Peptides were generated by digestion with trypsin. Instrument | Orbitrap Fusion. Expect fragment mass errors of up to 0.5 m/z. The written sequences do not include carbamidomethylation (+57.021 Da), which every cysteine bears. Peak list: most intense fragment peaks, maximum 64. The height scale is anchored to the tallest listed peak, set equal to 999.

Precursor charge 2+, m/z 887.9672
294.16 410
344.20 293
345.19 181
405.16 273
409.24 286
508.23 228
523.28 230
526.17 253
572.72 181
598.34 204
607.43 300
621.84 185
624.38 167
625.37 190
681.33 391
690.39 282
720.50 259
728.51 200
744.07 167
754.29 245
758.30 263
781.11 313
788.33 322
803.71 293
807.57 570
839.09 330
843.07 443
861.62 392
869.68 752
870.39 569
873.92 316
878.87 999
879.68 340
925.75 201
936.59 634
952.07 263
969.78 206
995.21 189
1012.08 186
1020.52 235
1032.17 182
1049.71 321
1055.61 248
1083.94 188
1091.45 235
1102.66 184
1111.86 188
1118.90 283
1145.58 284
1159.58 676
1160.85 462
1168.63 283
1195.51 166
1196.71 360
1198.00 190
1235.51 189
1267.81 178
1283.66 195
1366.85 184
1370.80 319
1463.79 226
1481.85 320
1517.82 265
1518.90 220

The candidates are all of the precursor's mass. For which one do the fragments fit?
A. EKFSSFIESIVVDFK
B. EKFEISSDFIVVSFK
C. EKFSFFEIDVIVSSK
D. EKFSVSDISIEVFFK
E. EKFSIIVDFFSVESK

Option A, EKFSSFIESIVVDFK. Totals of matched b and y ions: 20 for A, 11 for B, 6 for C, 8 for D and 6 for E.

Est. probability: 99%
Fragment ions: p-H2O(2+) (878.87), y8 (936.59), y7 (807.57), y2 (294.16), y10 (1196.71), y9 (1049.71), b13 (1481.85), y12 (1370.80), y5 (607.43), y3 (409.24), b10 (1168.63), b3 (405.16), y13 (1517.82), y6 (720.50), b9 (1055.61), y4 (508.23), b13-H2O (1463.79), y13+i (1518.90), y11 (1283.66), b12 (1366.85), b11 (1267.81)